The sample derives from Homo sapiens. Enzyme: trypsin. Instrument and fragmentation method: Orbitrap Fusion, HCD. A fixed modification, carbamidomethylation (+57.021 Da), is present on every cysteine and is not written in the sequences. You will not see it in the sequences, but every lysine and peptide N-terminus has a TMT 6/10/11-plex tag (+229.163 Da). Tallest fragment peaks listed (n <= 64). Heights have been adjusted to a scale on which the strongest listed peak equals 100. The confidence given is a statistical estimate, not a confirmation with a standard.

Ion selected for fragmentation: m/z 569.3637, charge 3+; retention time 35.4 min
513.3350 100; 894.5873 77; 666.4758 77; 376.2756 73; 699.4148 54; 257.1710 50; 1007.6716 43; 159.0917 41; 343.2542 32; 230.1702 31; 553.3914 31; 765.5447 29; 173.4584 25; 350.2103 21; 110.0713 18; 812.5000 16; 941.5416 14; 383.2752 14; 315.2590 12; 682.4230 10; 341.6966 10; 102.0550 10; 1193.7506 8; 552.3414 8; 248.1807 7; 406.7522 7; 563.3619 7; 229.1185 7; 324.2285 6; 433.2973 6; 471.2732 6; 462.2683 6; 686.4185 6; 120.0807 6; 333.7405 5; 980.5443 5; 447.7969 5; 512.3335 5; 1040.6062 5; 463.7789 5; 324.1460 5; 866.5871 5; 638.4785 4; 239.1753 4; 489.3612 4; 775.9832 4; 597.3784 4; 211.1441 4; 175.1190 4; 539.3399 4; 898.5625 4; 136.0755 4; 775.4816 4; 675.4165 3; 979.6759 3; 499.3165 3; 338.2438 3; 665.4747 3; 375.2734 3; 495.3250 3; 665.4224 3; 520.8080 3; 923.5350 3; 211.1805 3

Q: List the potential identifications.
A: IPLLVELWHK
Confidence in the match: 99%
Other contenders: n/a

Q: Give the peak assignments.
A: y1 = 376.2756, y2 = 513.3350, y2^2+ = 257.1710, y3 = 699.4148, y3^2+ = 350.2103, y4 = 812.5000, y4^2+ = 406.7522, y5 = 941.5416, y5^2+ = 471.2732, y6 = 1040.6062, y6^2+ = 520.8080, y9^2+ = 682.4230, b1 = 343.2542, b3 = 553.3914, b4 = 666.4758, b5 = 765.5447, b6 = 894.5873, b7 = 1007.6716, b8 = 1193.7506, y2-H2O = 495.3250, y3-NH3^2+ = 341.6966, y5-H2O = 923.5350, y5-H2O^2+ = 462.2683, a1 = 315.2590, a4 = 638.4785, a6 = 866.5871, a7 = 979.6759, precursor-H2O^3+ = 563.3619, internal PL = 211.1441, internal VE = 229.1185, internal WH = 324.1460, internal PLL = 324.2285, internal PLLVE = 552.3414, internal PLLVEL = 665.4224, E immonium = 102.0550, H immonium = 110.0713, W immonium = 159.0917, intact tag = 230.1702